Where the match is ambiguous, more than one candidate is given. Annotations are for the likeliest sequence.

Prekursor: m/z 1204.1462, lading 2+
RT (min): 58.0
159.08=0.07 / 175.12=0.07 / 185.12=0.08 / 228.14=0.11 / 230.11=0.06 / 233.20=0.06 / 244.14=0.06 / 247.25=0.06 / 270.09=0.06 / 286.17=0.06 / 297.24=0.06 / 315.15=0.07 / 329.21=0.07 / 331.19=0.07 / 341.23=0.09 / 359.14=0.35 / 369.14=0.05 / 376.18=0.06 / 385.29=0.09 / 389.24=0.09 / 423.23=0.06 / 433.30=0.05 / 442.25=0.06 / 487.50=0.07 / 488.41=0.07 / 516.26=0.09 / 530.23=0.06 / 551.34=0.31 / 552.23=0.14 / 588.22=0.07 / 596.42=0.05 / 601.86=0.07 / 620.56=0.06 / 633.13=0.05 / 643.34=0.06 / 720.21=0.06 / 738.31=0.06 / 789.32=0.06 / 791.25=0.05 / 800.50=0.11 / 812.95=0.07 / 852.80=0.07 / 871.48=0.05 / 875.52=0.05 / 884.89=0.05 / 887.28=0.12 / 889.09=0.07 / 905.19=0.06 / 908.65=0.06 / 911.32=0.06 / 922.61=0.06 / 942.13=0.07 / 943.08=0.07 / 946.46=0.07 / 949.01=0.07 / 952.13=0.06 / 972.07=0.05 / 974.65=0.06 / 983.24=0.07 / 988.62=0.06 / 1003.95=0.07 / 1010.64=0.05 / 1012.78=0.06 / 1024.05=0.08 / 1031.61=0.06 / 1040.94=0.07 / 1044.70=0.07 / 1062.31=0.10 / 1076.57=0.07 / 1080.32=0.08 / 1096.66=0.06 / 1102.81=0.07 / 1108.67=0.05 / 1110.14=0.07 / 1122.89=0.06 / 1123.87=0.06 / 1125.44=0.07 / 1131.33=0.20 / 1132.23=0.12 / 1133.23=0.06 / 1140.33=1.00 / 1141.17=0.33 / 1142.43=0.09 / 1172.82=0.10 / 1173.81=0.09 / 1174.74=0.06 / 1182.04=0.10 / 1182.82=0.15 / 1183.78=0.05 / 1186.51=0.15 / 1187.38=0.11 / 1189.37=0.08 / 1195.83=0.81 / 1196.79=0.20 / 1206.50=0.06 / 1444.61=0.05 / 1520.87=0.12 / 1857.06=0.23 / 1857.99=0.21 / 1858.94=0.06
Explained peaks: y4 551.34, y13 1520.87, b2 +RS 244.14, b3 +D 359.14, b5 +QT 588.22, b7 +VI 800.50, b8 +S 887.28, b13 1444.61, b17 1857.06, y2-NH3 286.17, y3-NH3 433.30, y8-NH3 946.46, b3-H2O 341.23, a3 331.19, b20²⁺ or b10 1131.33, y4 iso1 552.23, b17 iso1 1857.99
Candidate sequences:
  RSDQTVISPFQANLIADTFRK, probability 99%
Chemical formula: C106H171N31O33
Species: Trypanosoma brucei
Precursor neutral mass: 2406.278 Da

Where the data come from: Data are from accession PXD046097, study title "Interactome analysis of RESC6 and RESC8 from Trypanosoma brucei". Biological source: Trypanosoma brucei. The study asks how the organizer protein RESC14 shapes protein interactions within the RNA editing substrate binding complex in Trypanosoma brucei mitochondria. RESC6 and RESC8 were TurboID-tagged in a RESC14 RNAi background, biotinylated mitochondrial proteins were pulled down with streptavidin, and the parental 29-13 cells served as the negative control. Recorded for this sample: strain: procyclic form 29-13; material: mitochondrial extract; extract: streptavidin pulldown of biotinylated proteins; genotype: RESC8-TurboID, RESC14 RNAi. Proteolytic enzyme: trypsin. Recorded with HCD fragmentation (instrument: Orbitrap Fusion Lumos). Low-resolution MS/MS; allow 0.5 m/z on fragment masses.